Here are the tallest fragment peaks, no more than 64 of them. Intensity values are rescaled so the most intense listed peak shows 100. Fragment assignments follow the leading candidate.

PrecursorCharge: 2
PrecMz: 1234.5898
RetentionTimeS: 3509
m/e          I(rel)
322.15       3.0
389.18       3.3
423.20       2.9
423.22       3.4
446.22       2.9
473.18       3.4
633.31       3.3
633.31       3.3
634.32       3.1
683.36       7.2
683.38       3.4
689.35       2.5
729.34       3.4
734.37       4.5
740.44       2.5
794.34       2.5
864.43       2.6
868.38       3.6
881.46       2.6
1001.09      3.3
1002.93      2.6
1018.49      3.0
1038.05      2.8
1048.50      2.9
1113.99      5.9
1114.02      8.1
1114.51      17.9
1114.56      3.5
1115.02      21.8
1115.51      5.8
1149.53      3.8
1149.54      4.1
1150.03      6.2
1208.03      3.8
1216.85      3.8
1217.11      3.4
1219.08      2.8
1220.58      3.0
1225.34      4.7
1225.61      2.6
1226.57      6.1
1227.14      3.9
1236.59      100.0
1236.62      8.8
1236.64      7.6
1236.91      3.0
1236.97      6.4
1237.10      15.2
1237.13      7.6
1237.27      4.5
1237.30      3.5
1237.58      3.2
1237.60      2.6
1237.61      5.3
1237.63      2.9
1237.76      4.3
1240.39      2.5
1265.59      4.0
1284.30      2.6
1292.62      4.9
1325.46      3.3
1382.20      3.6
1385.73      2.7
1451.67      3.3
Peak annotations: 322.15: y2+, 423.22: y3+, 633.31: b6+, 683.36: y5+, 734.37: b7+, 881.46: b8+, 1018.49: b9+, 1048.50: y8+, 1114.51: y17++
ID: GLAPFFTFHWSEYSDFLTFR 0.90
Modified residues: none; Molecular formula: C122H158N26O30; Calculated monoisotopic mass: 2467.1637 Da; Precursor mass error: +0.5 ppm; Intensity explained: 12%; Bond coverage: 9 of 19; Source protein: Photosystem I P700 chlorophyll a apoprotein A1 (psaA, P19430); Protein positions: 260-279; Neutral mass: 2467.165 Da

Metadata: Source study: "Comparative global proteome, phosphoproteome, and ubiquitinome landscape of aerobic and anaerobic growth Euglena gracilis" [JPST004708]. The sample originates from Euglena gracilis. The sample: strain: NIES-48; material: cells; treatment: aerobic; medium: nitrogen-free modified Cramer-Myers medium pH 3.5; extract: K-epsilon-GG ubiquitin remnant peptide enrichment; method: timsTOF HT, 60 min gradient, DDA. Protease for the digest: trypsin. Fragments were measured at unit resolution, so match them within 0.5 m/z.